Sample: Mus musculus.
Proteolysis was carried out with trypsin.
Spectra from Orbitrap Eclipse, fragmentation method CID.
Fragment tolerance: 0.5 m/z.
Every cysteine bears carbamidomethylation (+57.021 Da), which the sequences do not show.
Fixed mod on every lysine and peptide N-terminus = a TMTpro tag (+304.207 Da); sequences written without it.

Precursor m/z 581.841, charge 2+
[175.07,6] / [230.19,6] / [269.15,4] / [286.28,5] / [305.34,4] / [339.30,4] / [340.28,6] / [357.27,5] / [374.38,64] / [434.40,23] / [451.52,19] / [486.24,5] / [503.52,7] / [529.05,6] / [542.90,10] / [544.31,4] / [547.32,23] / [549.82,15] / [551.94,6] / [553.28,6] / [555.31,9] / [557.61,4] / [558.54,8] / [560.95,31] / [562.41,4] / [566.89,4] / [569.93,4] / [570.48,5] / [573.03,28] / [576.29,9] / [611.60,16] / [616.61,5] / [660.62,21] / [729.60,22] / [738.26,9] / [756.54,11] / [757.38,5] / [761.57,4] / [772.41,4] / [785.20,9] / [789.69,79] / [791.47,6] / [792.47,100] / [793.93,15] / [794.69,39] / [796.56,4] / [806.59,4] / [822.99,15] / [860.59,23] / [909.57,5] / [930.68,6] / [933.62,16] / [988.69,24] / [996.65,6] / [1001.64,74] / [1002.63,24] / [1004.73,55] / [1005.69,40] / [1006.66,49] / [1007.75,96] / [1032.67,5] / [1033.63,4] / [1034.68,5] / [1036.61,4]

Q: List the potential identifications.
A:
* ELLEAQR [almost certain]

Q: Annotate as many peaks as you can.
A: 286.28 (y2-NH3) | 357.27 (y3-NH3) | 374.38 (y3) | 434.40 (b1) | 503.52 (y4) | 573.03 (prec-H2O²⁺) | 616.61 (y5) | 660.62 (b3) | 729.60 (y6) | 761.57 (a4) | 789.69 (b4) | 860.59 (b5) | 988.69 (b6)